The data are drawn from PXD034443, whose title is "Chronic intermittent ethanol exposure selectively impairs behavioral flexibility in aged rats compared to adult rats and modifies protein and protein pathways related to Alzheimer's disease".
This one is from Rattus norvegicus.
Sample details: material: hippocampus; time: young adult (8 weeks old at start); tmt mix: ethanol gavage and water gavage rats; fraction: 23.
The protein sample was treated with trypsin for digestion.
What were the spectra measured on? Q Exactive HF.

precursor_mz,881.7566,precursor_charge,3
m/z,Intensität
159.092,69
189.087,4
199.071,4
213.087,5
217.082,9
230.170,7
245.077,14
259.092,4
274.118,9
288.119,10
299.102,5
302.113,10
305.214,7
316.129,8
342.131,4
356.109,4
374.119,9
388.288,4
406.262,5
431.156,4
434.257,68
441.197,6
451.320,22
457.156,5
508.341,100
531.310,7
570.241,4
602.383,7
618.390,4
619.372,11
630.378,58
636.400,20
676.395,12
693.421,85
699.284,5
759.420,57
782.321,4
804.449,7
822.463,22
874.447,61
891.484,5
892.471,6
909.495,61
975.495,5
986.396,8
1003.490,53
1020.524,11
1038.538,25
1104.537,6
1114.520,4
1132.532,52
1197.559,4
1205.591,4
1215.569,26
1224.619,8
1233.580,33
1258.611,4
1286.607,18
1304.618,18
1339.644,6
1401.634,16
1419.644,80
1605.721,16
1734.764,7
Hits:
* (tmtpro)-EPVEDEETADWESEGQGK(tmtpro) (0.99)
Chemical formula: C100[13C]14H173N23[15N]4O44 | Precursor error: -0.0 ppm | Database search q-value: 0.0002 | Species: Rattus norvegicus | Precursor neutral mass: 2642.248 Da | Order not fixed by the main ion series: none
Peaks accounted for: 451.320 (y1), 508.341 (y2), 636.400 (y3), 693.421 (y4), 822.463 (y5), 909.495 (y6), 1038.538 (y7), 1224.619 (y8), 1339.644 (y9), 434.257 (b1), 531.310 (b2), 630.378 (b3), 759.420 (b4), 874.447 (b5), 1003.490 (b6), 1132.532 (b7), 1233.580 (b8), 1304.618 (b9), 1419.644 (b10), 1605.721 (b11), 1734.764 (b12), 618.390 (y3-18), 619.372 (y3-17), 676.395 (y4-17), 804.449 (y5-18), 891.484 (y6-18), 892.471 (y6-17), 1020.524 (y7-18), 1114.520 (b7-18), 1215.569 (b8-18), 1286.607 (b9-18), 1401.634 (b10-18), 406.262 (a1), 602.383 (a3), 975.495 (a6), 1104.537 (a7), 1205.591 (a8), 189.087 (int. ES-28), 199.071 (int. ES-18), 217.082 (int. ES), 245.077 (int. ED), 259.092 (int. EE), 274.118 (int. DW-28), 288.119 (int. TAD), 302.113 (int. DW), 316.129 (int. WE), 356.109 (int. EDE-18), 374.119 (int. EDE), 431.156 (int. DWE), 441.197 (int. PVED), 570.241 (int. PVEDE), 699.284 (int. PVEDEE), 159.092 (W immonium), 305.214 (cleaved tag)